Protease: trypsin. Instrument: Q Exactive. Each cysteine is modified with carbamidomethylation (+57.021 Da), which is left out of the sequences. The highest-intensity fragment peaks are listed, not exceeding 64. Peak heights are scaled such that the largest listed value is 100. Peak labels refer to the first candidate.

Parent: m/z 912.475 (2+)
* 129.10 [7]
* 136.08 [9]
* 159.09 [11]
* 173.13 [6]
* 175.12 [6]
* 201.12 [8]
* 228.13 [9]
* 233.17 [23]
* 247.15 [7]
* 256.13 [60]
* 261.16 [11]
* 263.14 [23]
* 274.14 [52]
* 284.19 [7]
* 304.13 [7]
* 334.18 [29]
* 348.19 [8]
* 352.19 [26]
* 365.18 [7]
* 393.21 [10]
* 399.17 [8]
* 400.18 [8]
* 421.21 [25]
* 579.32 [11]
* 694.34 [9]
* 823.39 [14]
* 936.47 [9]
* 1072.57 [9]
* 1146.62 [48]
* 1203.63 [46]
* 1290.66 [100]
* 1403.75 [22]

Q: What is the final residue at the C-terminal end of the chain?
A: It is lysine (K).

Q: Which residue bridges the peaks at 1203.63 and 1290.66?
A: The observed gap, 87.03, agrees with the residue mass of serine (S), 87.03.

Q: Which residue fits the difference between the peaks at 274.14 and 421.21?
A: Between the peaks lies a gap of 147.07, matching phenylalanine (F), for which the residue mass is 147.07.

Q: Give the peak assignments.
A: y1-H2O 129.10, internal LS-CO 173.13, internal LS 201.12, internal FL-CO 233.17, internal VF 247.15, b3-H2O 256.13, internal FL 261.16, b3 274.14, internal SVF 334.18, y3 365.18, a4 393.21, b4 421.21, y5 579.32, y6 694.34, y7 823.39, y8 936.47, y10 1146.62, y11 1203.63, y12 1290.66, y13 1403.75

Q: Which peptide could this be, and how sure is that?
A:
1) SSVFLSGPLIEDTLSMK (near certain)

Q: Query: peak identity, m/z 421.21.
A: The peak at m/z 421.21 is assigned to b4, which represents the first 4 residues (SSVF), charge 1+.